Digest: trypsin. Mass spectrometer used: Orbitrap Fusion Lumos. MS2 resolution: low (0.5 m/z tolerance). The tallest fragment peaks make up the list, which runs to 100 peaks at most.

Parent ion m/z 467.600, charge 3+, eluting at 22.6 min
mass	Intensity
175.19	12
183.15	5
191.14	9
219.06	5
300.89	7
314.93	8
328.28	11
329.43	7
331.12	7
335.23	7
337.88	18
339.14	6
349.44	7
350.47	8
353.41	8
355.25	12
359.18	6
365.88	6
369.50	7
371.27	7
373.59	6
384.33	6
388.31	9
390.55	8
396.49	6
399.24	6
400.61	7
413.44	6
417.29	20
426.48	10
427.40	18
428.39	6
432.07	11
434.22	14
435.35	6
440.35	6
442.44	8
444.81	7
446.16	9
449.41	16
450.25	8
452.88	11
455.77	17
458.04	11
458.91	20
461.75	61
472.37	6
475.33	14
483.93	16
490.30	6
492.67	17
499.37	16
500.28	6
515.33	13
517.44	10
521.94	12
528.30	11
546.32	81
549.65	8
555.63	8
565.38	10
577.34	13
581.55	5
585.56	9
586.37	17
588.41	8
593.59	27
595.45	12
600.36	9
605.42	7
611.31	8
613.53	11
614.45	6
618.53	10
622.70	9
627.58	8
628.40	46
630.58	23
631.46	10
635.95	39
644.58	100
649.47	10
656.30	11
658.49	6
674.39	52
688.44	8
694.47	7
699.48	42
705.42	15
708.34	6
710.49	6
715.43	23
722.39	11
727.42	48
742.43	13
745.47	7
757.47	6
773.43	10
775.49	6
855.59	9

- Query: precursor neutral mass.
  Using (m/z − 1.00728) × 3, the mass is 1399.778 Da.

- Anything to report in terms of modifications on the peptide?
  Nope.

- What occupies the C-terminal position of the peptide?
  Arginine, written R.

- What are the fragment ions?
  175.19: y1; 417.29: y3; 546.32: y4; 674.39: y5; 337.88: y5^2; 773.43: y6; 644.58: y10^2; 371.27: b3; 628.40: b5; 727.42: b6; 855.59: b7; 399.24: y3-H2O; 528.30: y4-H2O; 483.93: b8-H2O^2; 461.75: parent-H2O^3

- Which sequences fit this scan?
  ITREQVKEIER (confidence 99%)

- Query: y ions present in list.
  y1, y3, y4, y5, y6 and y10.

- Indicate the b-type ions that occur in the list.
  b3, b5, b6 and b7.

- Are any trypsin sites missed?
  2 altogether: after R3 and K7.

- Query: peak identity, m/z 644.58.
  What appears at m/z 644.58 is y10^2, namely the last 10 residues (TREQVKEIER), charge 2+.